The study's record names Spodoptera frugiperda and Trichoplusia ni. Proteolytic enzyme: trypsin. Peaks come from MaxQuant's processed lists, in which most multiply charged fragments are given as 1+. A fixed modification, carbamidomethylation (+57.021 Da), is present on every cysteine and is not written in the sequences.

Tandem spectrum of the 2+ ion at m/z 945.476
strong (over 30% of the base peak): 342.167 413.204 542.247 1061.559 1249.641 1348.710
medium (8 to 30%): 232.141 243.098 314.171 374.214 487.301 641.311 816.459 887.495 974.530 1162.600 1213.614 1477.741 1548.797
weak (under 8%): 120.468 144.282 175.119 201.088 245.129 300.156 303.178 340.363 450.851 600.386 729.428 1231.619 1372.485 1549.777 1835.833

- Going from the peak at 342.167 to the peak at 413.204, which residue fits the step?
  Gap of 71.037 observed, consistent with residue mass 71.037 for alanine (A).

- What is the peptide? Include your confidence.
  (ac)-AEVAEVSTSSASELLAAGR (99%)

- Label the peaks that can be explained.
    1249.641 y13
  413.204 b4
  342.167 b3
  542.247 b5
  1348.710 y14
  1061.559 y11
  1162.600 y12
  243.098 b2
  974.530 y10
  641.311 b6
  1477.741 y15
  374.214 y4
  816.459 y8
  314.171 a3
  1548.797 y16
  887.495 y9
  232.141 y2
  487.301 y5
  303.178 y3
  300.156 internal EVA
  600.386 y6
  1231.619 y13-H2O
  175.119 y1
  201.088 internal AE
  729.428 y7